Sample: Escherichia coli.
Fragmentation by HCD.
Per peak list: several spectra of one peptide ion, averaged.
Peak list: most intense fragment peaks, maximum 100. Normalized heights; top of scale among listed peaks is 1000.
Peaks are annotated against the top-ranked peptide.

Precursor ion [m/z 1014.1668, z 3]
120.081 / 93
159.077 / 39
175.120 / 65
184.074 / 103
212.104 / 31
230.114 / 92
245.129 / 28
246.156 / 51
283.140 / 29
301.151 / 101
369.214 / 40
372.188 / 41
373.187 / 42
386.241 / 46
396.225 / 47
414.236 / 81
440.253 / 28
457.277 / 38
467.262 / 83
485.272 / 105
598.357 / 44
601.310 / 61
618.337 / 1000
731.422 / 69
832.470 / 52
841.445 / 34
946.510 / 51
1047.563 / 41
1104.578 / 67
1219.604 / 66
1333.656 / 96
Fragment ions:
618.337 y5
485.272 b6
301.151 b4
1333.656 y12
120.081 immonium F
230.114 b3
467.262 b6-H2O
414.236 b5
731.422 y6
1104.578 y10
1219.604 y11
175.120 y1
601.310 y5-NH3
832.470 y7
946.510 y8
246.156 y2
396.225 b5-H2O
386.241 a5
598.357 b7
373.187 int(PFQ)
1047.563 y9
159.077 b2
457.277 a6
841.445 b10
212.104 b3-H2O
283.140 b4-H2O
245.129 int(PF)
Sequence: TGAALALDGATFSSETTLNN[Deamidated]GTNTIPFQAR, 0.95
PTMs: deamidation on N20 | Explained intensity: 92% | Order taken from the database: T1-G2, D8-A10, T11-L18, P26-Q28